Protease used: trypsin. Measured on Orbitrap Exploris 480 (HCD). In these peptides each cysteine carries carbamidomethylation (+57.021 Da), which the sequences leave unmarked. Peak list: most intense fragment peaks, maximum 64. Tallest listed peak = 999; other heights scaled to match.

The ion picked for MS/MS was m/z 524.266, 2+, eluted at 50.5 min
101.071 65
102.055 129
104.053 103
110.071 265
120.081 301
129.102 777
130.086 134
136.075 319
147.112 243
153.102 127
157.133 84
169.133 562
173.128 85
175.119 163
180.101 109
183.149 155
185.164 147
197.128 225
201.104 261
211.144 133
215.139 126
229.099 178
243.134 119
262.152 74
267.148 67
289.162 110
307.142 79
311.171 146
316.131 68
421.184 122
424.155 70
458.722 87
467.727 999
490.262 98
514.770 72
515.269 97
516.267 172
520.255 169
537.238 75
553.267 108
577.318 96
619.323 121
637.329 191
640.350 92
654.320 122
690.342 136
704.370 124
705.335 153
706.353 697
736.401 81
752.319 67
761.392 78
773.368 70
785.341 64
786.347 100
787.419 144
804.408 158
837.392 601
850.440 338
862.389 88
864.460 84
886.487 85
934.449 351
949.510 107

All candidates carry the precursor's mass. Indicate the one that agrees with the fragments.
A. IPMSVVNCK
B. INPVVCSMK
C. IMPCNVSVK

The answer is A. How many b and y ions does each candidate match? 10 for A, 3 for B and 4 for C.

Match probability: 90%
Fragment matches: y8²⁺ at 467.73; y1-H2O at 129.10; y6 at 706.35; y7 at 837.39; y8 at 934.45; y1 at 147.11; y4 at 520.26; a2 at 183.15; y1-NH3 at 130.09; b2 at 211.14; y3 at 421.18; y5 at 619.32; M immonium at 104.05; prec-H2O²⁺ at 515.27; y8-H2O²⁺ at 458.72; y2 at 307.14; int PMS at 316.13